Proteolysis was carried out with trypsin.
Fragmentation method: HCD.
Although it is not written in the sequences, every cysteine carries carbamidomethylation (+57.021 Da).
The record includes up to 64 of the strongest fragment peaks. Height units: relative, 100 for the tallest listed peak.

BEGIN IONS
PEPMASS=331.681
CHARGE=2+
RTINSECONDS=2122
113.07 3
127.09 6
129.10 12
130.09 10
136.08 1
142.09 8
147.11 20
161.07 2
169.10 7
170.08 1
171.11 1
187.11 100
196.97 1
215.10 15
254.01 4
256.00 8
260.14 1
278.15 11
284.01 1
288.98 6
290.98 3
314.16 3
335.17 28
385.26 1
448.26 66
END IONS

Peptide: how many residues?
Residue count: 6.

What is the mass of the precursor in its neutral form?
By the relation M = (m/z − 1.00728) × 2, M is 661.347 Da.

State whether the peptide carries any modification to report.
The answer is no.

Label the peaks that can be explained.
y1-H2O	129.10
y1-NH3	130.09
y1	147.11
LG internal	171.11
a2	187.11
b2	215.10
y2-H2O	260.14
y2	278.15
y3	335.17
y4	448.26

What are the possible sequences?
1) DVLGMK - fairly high, 95%